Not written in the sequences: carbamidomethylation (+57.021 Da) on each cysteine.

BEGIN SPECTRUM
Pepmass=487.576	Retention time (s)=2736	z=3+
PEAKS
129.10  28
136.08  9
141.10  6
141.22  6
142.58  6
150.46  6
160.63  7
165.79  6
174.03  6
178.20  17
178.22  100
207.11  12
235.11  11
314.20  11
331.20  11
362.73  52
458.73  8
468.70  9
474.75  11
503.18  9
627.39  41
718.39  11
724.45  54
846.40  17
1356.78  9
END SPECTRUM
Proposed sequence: FSAGGDSDPPLK[+114.0429]R 90%
Modified residues: a diglycine remnant of ubiquitin on K12 | Theoretical neutral mass: 1459.7056 Da | Backbone bonds with an ion: 3 of 12 | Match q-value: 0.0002 | Protein match: Zinc finger CCCH domain-containing protein 11A (ZC3H11A, O75152) | Taxon: Homo sapiens | Neutral mass: 1459.706 Da
Peak assignments: a2 (207.11), b2 (235.11), y4(2+) (314.20), y5(2+) (362.73), y4 (627.39), y5 (724.45)

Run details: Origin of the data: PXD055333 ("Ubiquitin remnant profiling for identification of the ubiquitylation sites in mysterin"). The sample was sourced from Homo sapiens. Conditions of this sample: strain: HEK293T; material: cells; extract: K-ε-GG ubiquitin remnant peptide enrichment. Digestion of the proteins employed trypsin. Acquisition details: instrument Orbitrap Fusion Lumos, fragmentation HCD.